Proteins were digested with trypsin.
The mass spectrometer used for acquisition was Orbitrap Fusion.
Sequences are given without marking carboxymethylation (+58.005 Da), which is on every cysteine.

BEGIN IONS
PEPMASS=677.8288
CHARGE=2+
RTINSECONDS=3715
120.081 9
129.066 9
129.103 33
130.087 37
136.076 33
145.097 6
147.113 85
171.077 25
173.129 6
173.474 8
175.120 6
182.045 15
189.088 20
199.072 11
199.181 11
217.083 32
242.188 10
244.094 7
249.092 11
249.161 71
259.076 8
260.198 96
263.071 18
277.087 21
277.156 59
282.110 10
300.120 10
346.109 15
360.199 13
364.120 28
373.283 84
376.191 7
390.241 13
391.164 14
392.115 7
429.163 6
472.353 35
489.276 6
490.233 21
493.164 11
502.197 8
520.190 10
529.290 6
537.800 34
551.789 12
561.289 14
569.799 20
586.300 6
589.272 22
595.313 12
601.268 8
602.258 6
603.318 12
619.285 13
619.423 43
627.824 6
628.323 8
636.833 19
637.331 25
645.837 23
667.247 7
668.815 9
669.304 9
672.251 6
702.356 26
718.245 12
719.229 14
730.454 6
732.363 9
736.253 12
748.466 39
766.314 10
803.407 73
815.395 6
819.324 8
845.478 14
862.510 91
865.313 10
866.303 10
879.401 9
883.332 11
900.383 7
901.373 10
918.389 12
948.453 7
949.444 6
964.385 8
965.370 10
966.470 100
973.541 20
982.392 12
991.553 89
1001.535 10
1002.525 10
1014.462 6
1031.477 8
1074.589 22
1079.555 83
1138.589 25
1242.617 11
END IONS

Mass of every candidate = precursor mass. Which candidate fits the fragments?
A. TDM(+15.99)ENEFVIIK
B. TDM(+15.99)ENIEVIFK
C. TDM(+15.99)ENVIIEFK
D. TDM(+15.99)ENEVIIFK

Choice A, TDM(+15.99)ENEFVIIK.

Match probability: 99%
Matched peaks: 120.081 immonium F, 129.103 y1-H2O, 130.087 y1-NH3, 147.113 y1, 189.088 a2, 199.072 b2-H2O, 217.083 b2, 242.188 y2-H2O, 244.094 EN internal, 249.092 M(+15.99)E-CO internal, 259.076 M(+15.99)E-H2O internal, 260.198 y2, 263.071 DM(+15.99) internal, 277.087 M(+15.99)E internal, 300.120 b3-CH4SO, 346.109 b3-H2O, 364.120 b3, 373.283 y3, 376.191 EFV internal, 391.164 NEF internal, 392.115 DM(+15.99)E internal, 429.163 b4-CH4SO, 472.353 y4, 489.276 EFVI internal, 490.233 NEFV internal, 493.164 b4, 537.800 y9-CH4SO++, 561.289 y9-NH3++, 569.799 y9++, 619.423 y5, 645.837 prec-CH4SO++, 672.251 b6-CH4SO, 718.245 b6-H2O, 719.229 b6-NH3, 730.454 y6-H2O, 736.253 b6, 748.466 y6, 819.324 b7-CH4SO, 845.478 y7-NH3, 862.510 y7, 865.313 b7-H2O, 918.389 b8-CH4SO, 964.385 b8-H2O, 965.370 b8-NH3, 973.541 y8-H2O, 982.392 b8, 991.553 y8, 1031.477 b9-CH4SO, 1074.589 y9-CH4SO, 1138.589 y9